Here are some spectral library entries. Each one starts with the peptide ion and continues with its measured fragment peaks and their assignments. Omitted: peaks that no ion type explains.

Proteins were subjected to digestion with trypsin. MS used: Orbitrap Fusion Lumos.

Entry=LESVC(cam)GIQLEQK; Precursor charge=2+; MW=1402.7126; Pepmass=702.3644
Product m/z & norm. int. % & ion \\
101.071 & 5 & imm Q \\
102.055 & 6 & imm E \\
129.102 & 33 & y1-H2O \\
130.086 & 9 & y1-NH3 \\
133.043 & 13 & imm C(cam) \\
147.113 & 22 & y1 \\
159.112 & 23 & SV-CO internal \\
169.098 & 4 & SV-H2O internal \\
187.108 & 6 & SV internal \\
199.070 & 5 & ES-H2O internal \\
215.139 & 54 & a2 \\
217.082 & 7 & ES internal \\
218.060 & 8 & C(cam)G internal \\
242.150 & 7 & IQ internal \\
243.134 & 57 & b2 \\
257.161 & 9 & y2-H2O \\
258.144 & 15 & y2-NH3 \\
275.171 & 13 & y2 \\
299.172 & 7 & GIQ internal \\
312.154 & 39 & b3-H2O \\
330.166 & 25 & b3 \\
331.143 & 9 & C(cam)GI internal \\
371.190 & 5 & QLE internal \\
386.201 & 19 & y3-H2O \\
404.215 & 12 & y3 \\
411.227 & 5 & b4-H2O \\
459.199 & 8 & C(cam)GIQ internal \\
488.251 & 6 & y8++ \\
488.751 & 7 & y8++ M+1 \\
517.301 & 17 & y4 \\
628.333 & 11 & y5-NH3 \\
645.360 & 21 & y5 \\
758.436 & 6 & y6 \\
815.463 & 47 & y7 \\
958.472 & 14 & y8-NH3 \\
975.491 & 100 & y8 \\
1074.566 & 14 & y9 \\
1161.588 & 47 & y10 \\
Conf.: confident